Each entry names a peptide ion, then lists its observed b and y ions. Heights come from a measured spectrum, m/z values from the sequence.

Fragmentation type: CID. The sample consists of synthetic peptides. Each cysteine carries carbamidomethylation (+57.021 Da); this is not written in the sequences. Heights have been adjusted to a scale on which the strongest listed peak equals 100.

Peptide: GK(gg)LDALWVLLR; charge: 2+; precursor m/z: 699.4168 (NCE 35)
288.203 17 y2
300.167 24 b2
356.703 5 b6 2+
401.287 62 y3
413.251 43 b3
493.295 2 y8 2+
499.277 2 b8 2+
500.355 49 y4
528.278 17 b4
549.837 2 y9 2+
555.819 6 b9 2+
599.315 27 b5
612.361 3 b10 2+
670.906 13 y10 2+
686.435 67 y5
712.399 30 b6
799.519 33 y6
870.556 37 y7
898.478 32 b7
985.583 94 y8
997.547 44 b8
1098.667 100 y9
1110.631 22 b9
1223.715 22 b10

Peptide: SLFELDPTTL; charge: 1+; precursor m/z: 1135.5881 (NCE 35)
348.192 4 b3
431.250 44 y4
477.234 10 b4
546.277 8 y5
590.318 8 b5
659.361 20 y6
705.345 43 b6
788.404 2 y7
802.398 5 b7
903.446 23 b8
935.472 20 y8
1004.494 100 b9

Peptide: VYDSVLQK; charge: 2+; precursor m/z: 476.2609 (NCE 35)
147.113 2 y1
263.139 25 b2
275.171 2 y2
378.166 7 b3
388.255 5 y3
426.727 2 y7 2+
465.198 2 b4
487.324 2 y4
564.266 2 b5
574.356 12 y5
677.350 2 b6
689.383 100 y6
805.409 4 b7
852.446 11 y7

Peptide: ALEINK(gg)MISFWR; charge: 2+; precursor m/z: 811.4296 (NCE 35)
314.171 9 b3
361.198 15 y2
427.255 3 b4
508.267 24 y3
541.298 5 b5
557.800 1 b9 2+
595.299 100 y4
598.306 8 y8 2+
654.848 24 y9 2+
708.383 32 y5
719.369 20 y10 2+
724.374 1 b11 2+
775.911 4 y11 2+
783.436 18 b6
839.423 38 y6
914.476 12 b7
1027.560 45 b8
1081.561 15 y7
1114.593 12 b9
1195.604 30 y8
1261.661 10 b10
1308.688 10 y9
1437.731 2 y10
1447.740 11 b11

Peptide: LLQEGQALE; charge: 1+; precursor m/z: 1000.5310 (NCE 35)
460.240 1 y4
484.277 3 b4
517.262 3 y5
541.298 3 b5
646.304 8 y6
669.357 12 b6
740.394 42 b7
774.363 15 y7
853.478 100 b8
887.447 1 y8

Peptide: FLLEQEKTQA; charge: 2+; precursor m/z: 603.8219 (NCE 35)
218.114 5 y2
261.160 44 b2
288.653 5 y5 2+
319.161 10 y3
352.682 3 y6 2+
374.244 15 b3
417.204 57 y7 2+
444.745 13 b7 2+
447.256 16 y4
473.746 28 y8 2+
495.269 11 b8 2+
503.286 41 b4
530.288 13 y9 2+
559.298 100 b9 2+
576.299 44 y5
631.345 11 b5
704.357 30 y6
760.388 18 b6
833.400 33 y7
888.483 15 b7
946.484 44 y8
989.530 21 b8

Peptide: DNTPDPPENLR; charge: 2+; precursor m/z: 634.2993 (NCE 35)
230.077 17 b2
288.203 2 y2
331.125 39 b3
363.201 16 y6 2+
402.246 3 y3
420.714 1 y7 2+
469.241 67 y8 2+
519.764 35 y9 2+
543.205 32 b5
576.786 2 y10 2+
628.341 3 y5
725.394 91 y6
840.421 4 y7
866.353 2 b8
937.474 100 y8
980.396 1 b9
1038.521 3 y9
1093.480 3 b10

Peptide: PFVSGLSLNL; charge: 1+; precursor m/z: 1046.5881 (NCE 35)
344.197 8 b3
431.229 6 b4
488.250 7 b5
559.345 3 y5
601.334 54 b6
616.366 5 y6
688.366 46 b7
703.398 20 y7
801.451 61 b8
802.467 19 y8
915.493 100 b9
949.535 1 y9

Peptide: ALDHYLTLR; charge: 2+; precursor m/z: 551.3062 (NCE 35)
175.119 9 y1
185.128 7 b2
288.203 6 y2
300.155 4 b3
389.251 30 y3
401.732 91 y6 2+
437.214 32 b4
459.246 86 y7 2+
502.335 67 y4
515.788 25 y8 2+
600.278 27 b5
665.398 100 y5
713.362 20 b6
802.457 27 y6
814.409 6 b7
917.484 42 y7
927.493 11 b8

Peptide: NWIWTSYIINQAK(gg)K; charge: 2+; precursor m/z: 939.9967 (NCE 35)
301.130 12 b2
389.251 10 y2
414.214 39 b3
460.288 10 y3
464.782 3 y7 2+
546.314 2 y8 2+
588.346 9 y4
589.830 3 y9 2+
600.293 12 b4
640.354 3 y10 2+
701.341 10 b5
702.389 56 y5
733.394 14 y11 2+
788.373 8 b6
789.936 25 y12 2+
815.473 50 y6
866.944 14 b13 2+
882.975 100 y13 2+
928.557 27 y7
951.436 3 b7
1064.520 14 b8
1091.621 33 y8
1177.604 10 b9
1178.653 55 y9
1279.700 50 y10
1291.647 3 b10
1419.706 8 b11
1465.780 69 y11
1490.743 6 b12
1578.864 11 y12
1732.881 9 b13

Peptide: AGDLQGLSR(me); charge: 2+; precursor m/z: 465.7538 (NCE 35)
189.135 6 y1
244.093 22 b3
276.167 28 y2
287.669 2 y5 2+
344.211 4 y6 2+
357.177 27 b4
389.251 10 y3
401.725 9 y7 2+
430.235 5 y8 2+
446.272 100 y4
485.235 33 b5
542.257 4 b6
574.331 56 y5
655.341 14 b7
687.415 12 y6
742.373 4 b8
802.442 3 y7

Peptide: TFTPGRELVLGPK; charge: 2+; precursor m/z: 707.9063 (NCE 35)
244.166 22 y2
249.123 13 b2
301.187 42 y3
350.171 8 b3
414.271 41 y4
447.224 2 b4
456.287 3 y8 2+
484.798 3 y9 2+
501.274 2 b9 2+
504.245 2 b5
513.340 13 y5
533.324 100 y10 2+
557.816 1 b10 2+
583.848 66 y11 2+
586.327 2 b11 2+
626.424 14 y6
634.854 5 b12 2+
657.382 16 y12 2+
660.346 8 b6
755.466 6 y7
789.389 11 b7
902.473 15 b8
911.567 4 y8
968.589 5 y9
1001.541 58 b9
1065.641 64 y10
1114.625 73 b10
1166.689 18 y11
1171.647 58 b11
1268.700 2 b12

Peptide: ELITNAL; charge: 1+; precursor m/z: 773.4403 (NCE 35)
243.134 2 b2
317.182 3 y3
356.218 5 b3
418.230 23 y4
457.266 6 b4
531.314 11 y5
571.309 18 b5
642.346 100 b6

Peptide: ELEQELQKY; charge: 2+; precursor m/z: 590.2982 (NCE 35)
182.081 17 y1
243.134 7 b2
310.176 100 y2
372.177 7 b3
404.714 3 y6 2+
438.235 36 y3
469.235 9 y7 2+
500.235 26 b4
525.777 3 y8 2+
551.319 38 y4
629.278 14 b5
680.361 37 y5
742.362 30 b6
808.420 33 y6
870.420 83 b7
937.463 31 y7
998.515 35 b8